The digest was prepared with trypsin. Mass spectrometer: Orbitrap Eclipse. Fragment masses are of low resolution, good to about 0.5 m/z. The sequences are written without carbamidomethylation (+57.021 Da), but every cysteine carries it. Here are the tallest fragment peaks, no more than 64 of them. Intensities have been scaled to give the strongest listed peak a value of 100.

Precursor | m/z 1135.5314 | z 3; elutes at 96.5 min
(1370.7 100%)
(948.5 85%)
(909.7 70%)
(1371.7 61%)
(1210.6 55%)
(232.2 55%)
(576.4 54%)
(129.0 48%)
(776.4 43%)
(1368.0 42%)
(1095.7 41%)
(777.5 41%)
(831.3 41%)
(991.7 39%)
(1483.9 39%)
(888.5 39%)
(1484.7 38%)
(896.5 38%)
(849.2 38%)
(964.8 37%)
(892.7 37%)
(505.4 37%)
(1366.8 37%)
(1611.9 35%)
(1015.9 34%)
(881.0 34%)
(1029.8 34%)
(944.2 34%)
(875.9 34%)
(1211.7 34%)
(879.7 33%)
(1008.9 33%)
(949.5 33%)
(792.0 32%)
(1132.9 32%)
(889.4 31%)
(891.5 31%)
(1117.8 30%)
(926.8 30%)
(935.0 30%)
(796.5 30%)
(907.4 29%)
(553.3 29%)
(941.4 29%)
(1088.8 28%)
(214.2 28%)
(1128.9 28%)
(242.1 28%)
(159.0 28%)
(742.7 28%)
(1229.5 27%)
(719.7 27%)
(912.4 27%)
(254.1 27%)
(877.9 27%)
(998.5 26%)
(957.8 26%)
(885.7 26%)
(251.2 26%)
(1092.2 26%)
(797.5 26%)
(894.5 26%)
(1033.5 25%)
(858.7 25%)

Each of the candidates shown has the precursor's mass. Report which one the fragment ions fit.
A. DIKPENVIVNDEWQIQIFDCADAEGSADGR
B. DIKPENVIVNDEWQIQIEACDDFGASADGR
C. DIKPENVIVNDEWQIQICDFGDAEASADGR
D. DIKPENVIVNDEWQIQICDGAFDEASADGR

Choose C, DIKPENVIVNDEWQIQICDFGDAEASADGR.

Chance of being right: 0.99
Ions assigned:
232.2 y(2) +GR
505.4 y(5) +SAD
576.4 y(6) +A
776.4 y(8) +AE
891.5 y(9) +D
948.5 y(10) +G
1095.7 y(11) +F
1210.6 y(12) +D
1370.7 y(13) +C
1483.9 y(14) +I
742.7 y(14)++
1611.9 y(15) +Q
926.8 y(17)++ +QI
796.5 b(7)
909.7 b(8) +I
1366.8 b(12)
1229.5 b(20)++
214.2 y(2)-H2O
159.0 imm. W
949.5 y(10) isotope
1211.7 y(12) isotope
1371.7 y(13) isotope
1484.7 y(14) isotope